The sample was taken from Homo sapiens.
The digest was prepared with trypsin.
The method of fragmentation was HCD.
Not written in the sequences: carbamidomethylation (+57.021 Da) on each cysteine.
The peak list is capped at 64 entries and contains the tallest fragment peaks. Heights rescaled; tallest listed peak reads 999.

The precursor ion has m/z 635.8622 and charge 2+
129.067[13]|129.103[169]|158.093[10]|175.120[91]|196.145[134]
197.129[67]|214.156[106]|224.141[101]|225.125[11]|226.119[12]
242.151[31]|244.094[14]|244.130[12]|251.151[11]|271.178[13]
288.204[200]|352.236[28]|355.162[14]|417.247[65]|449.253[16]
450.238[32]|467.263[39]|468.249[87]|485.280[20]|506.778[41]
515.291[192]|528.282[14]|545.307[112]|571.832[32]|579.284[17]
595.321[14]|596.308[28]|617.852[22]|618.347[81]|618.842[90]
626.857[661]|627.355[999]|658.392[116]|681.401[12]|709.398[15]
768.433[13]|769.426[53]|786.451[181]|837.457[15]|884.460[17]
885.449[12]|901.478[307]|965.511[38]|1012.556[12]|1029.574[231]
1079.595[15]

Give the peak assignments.
y1 +R (175.120) | y2 +I (288.204) | y3 +E (417.247) | y4 +Q (545.307) | y5 +L (658.392) | y6 +Q (786.451) | y7 +D (901.478) | y8 +K (1029.574) | y8^2 (515.291) | y9^2 +L (571.832) | b2 +QL (242.151) | y1-NH3 (158.093) | y2-NH3 (271.178) | y4-NH3 (528.282) | y6-H2O (768.433) | y6-NH3 (769.426) | y7-NH3 (884.460) | y8-NH3 (1012.556) | y8-NH3^2 (506.778) | b2-H2O (224.141) | b2-NH3 (225.125) | b3-H2O (352.236) | b4-H2O (467.263) | b4-NH3 (468.249) | b5-H2O (595.321) | b5-NH3 (596.308) | b6-NH3 (709.398) | b7-NH3 (837.457) | b8-H2O (965.511) | a2 (214.156) | precursor-H2O^2 (626.857) | precursor-NH3^2 (627.355) | int. DQ (244.094) | int. KD (244.130)

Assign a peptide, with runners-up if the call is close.
* QLKDQLQEIR: confident

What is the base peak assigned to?
Peak m/z 627.355 -> precursor-NH3^2: the whole peptide after loss of ammonia.